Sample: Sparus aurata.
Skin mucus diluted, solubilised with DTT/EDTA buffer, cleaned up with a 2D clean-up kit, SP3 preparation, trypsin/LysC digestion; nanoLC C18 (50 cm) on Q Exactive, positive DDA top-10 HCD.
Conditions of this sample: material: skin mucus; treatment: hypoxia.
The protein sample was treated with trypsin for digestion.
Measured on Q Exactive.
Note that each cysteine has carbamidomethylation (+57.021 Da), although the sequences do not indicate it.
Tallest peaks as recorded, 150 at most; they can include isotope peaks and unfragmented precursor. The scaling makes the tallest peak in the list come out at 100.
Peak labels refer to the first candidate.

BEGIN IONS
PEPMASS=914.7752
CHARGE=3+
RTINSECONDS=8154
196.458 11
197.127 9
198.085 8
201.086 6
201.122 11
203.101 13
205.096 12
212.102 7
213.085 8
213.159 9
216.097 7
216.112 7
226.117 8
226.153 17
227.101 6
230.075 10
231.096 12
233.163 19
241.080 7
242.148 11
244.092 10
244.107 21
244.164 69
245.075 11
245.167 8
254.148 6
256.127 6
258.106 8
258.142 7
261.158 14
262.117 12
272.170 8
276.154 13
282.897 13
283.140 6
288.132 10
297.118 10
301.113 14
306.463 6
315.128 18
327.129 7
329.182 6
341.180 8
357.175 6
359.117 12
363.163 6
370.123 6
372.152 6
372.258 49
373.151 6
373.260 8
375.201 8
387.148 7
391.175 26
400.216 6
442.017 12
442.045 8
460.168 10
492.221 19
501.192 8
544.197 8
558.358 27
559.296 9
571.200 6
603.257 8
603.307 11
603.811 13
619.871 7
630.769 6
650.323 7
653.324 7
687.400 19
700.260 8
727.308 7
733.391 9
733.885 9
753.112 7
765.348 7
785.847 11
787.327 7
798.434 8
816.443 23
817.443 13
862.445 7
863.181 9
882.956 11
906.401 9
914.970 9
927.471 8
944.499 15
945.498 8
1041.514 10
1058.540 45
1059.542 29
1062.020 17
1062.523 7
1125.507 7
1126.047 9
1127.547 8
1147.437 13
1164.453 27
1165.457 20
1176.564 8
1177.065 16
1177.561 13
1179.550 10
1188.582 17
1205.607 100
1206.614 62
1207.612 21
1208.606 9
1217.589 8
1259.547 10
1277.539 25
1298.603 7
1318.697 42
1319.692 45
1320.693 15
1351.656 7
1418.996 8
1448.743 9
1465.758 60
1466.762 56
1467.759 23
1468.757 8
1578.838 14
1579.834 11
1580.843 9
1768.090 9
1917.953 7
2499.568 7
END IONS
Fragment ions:
244.16 y2
372.26 y3
558.36 y5
687.40 y6
816.44 y7
944.50 y8
1058.54 y9
1205.61 y10
603.31 y10(2+)
1318.70 y11
1465.76 y12
733.39 y12(2+)
1578.84 y13
1126.05 y19(2+)
1176.56 y20(2+)
205.10 b2
391.18 b3
492.22 b4
1164.45 b10
1277.54 b11
1298.60 b22(2+)
226.15 y2-H2O
798.43 y7-H2O
400.22 y7-NH3(2+)
927.47 y8-NH3
1041.51 y9-NH3
1188.58 y10-NH3
1448.74 y12-NH3
603.26 b5-H2O
1147.44 b10-NH3
203.10 internal TE-CO
213.09 internal TE-H2O
216.10 internal EN-CO
216.11 internal GW-CO
230.08 internal ND
231.10 internal TE
233.16 internal IF-CO
242.15 internal QI
244.09 internal EN
244.11 internal GW
245.08 internal DE
258.11 internal QE
261.16 internal IF
262.12 internal FN
288.13 internal WT
297.12 internal EGQ-H2O
315.13 internal EGQ
359.12 internal END
372.15 internal NQE
375.20 internal IFN
387.15 internal QEE
460.17 internal TEND
501.19 internal NQEE
245.17 y2+i
373.26 y3+i
603.81 y10(2+)+i
817.44 y7+i
945.50 y8+i
1059.54 y9+i
1165.46 b10+i
1177.07 y20(2+)+i
1177.56 y20(2+)+2i
1206.61 y10+i
1207.61 y10+2i
1208.61 y10+3i
1319.69 y11+i
1320.69 y11+2i
1466.76 y12+i
1467.76 y12+2i
1468.76 y12+3i
1579.83 y13+i
1580.84 y13+2i
Shortlist:
1. FGWTENDEGQIFIFNQEESVKPK [0.99]
Modifications: none | Elemental formula: C125H180N30O40 | Observed mass: 2741.304 Da